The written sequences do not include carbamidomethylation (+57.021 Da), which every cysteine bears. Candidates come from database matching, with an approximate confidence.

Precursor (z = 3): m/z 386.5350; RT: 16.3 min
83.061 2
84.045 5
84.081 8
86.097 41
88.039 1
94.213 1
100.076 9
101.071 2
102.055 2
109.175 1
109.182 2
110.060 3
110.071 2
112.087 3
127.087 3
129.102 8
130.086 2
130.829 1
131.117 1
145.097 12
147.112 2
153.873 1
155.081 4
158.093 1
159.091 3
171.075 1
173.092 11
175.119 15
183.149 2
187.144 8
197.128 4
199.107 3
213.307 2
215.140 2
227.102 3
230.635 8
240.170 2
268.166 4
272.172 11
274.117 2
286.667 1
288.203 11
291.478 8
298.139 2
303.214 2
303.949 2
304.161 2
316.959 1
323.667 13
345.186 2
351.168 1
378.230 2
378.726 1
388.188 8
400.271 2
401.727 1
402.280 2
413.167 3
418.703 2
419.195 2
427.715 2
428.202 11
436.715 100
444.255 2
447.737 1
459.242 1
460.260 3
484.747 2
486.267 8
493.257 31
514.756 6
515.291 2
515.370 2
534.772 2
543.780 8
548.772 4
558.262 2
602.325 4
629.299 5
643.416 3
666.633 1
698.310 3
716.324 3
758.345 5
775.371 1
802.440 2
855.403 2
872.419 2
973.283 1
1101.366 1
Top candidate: ATLPEADRER
Posterior probability: 0.99
Other candidates: none found
Elemental formula: C47H80N16O18
Monoisotopic mass: 1156.5836 Da
Intensity explained: 70%
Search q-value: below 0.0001
Source protein: Alpha-actinin-3 (Actn3, O88990)
Residues: 569-578
Organism: Mus musculus
Neutral mass: 1156.583 Da
What each peak is: 175.119 y1 +R, 304.161 y2 +E, 460.260 y3 +R, 230.635 y3²⁺, 323.667 y5²⁺ +AD, 775.371 y6 +E, 388.188 y6²⁺, 872.419 y7 +P, 436.715 y7²⁺, 291.478 y7³⁺, 493.257 y8²⁺ +L, 543.780 y9²⁺ +T, 173.092 b2 +AT, 158.093 y1-NH3, 558.262 y4-NH3, 629.299 y5-NH3, 758.345 y6-NH3, 855.403 y7-NH3, 428.202 y7-NH3²⁺, 484.747 y8-NH3²⁺, 534.772 y9-H2O²⁺, 155.081 b2-H2O, 268.166 b3-H2O, 145.097 a2, 187.144 int TL-CO, 197.128 int TL-H2O, 199.107 int PE-CO, 215.140 int TL, 227.102 int PE, 298.139 int PEA, 413.167 int PEAD, 698.310 int PEADRE, 84.045 Imm-E-H2O, 86.097 Imm-L/I, 88.039 Imm-D, 102.055 Imm-E, 112.087 Imm-R-NH3

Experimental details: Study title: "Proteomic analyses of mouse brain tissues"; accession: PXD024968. The sample analysed here came from Mus musculus. Cleavage enzyme: trypsin. The spectra come from Q Exactive HF, and fragmentation was by HCD.